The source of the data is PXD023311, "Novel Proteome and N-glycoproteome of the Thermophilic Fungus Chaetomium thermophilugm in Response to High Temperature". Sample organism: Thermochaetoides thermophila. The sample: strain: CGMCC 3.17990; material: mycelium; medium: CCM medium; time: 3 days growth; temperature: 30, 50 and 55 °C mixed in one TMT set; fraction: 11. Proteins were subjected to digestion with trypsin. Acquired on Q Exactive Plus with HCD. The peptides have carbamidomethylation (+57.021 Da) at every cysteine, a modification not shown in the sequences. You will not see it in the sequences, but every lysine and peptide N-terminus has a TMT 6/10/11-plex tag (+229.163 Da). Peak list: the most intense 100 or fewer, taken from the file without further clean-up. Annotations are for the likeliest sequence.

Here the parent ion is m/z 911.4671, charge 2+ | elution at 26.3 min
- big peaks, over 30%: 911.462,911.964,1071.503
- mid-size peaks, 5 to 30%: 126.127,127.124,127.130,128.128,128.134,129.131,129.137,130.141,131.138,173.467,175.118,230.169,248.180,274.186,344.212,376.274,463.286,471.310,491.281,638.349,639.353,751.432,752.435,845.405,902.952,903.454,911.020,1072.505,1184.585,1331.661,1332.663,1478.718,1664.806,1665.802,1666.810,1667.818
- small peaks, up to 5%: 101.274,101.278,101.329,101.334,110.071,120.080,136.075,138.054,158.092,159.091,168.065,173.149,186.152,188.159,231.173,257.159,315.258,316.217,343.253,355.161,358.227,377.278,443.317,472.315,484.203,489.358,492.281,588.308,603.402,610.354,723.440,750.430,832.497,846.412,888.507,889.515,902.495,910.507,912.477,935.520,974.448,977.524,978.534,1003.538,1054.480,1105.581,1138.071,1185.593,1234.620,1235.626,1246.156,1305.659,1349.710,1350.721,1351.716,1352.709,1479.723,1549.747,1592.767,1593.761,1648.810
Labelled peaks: [(175.12, "y1 +R"), (274.19, "y2 +V"), (588.31, "y5 +ANE"), (845.41, "y7 +QE"), (974.45, "y8 +E"), (1071.50, "y9 +P"), (1184.59, "y10 +L"), (1331.66, "y11 +F"), (1478.72, "y12 +F"), (344.21, "b1 +N"), (491.28, "b2 +F"), (638.35, "b3 +F"), (751.43, "b4 +L"), (977.52, "b6 +PE"), (1105.58, "b7 +Q"), (1234.62, "b8 +E"), (1305.66, "b9 +A"), (158.09, "y1-NH3"), (257.16, "y2-NH3"), (1054.48, "y9-NH3"), (316.22, "a1"), (463.29, "a2"), (610.35, "a3"), (723.44, "a4"), (902.95, "p-NH3(2+)"), (911.46, "p(2+)"), (355.16, "int(PEQ)"), (484.20, "int(PEQE)"), (120.08, "Imm-F"), (230.17, "tag ion"), (126.13, "reporter ion"), (127.12, "reporter ion"), (127.13, "reporter ion"), (128.13, "reporter ion"), (128.13, "reporter ion"), (129.13, "reporter ion"), (129.14, "reporter ion"), (130.14, "reporter ion"), (131.14, "reporter ion"), (231.17, "tag ion 13C"), (492.28, "b2 13C"), (639.35, "b3 13C"), (752.44, "b4 13C"), (846.41, "y7 13C"), (903.45, "p-NH3(2+) 13C"), (911.96, "p(2+) 13C"), (978.53, "b6 13C"), (1072.51, "y9 13C"), (1185.59, "y10 13C"), (1235.63, "b8 13C"), (1332.66, "y11 13C"), (1479.72, "y12 13C")]
Ranking: {"NFFLPEQEANEVR": "almost certain"}
Mods: only the fixed ones
Theoretical neutral mass: 1820.9260 Da
Mass error: -3.5 ppm
Intensity explained: 77%
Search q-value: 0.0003
Organism: Chaetomium thermophilum
Observed mass: 1820.920 Da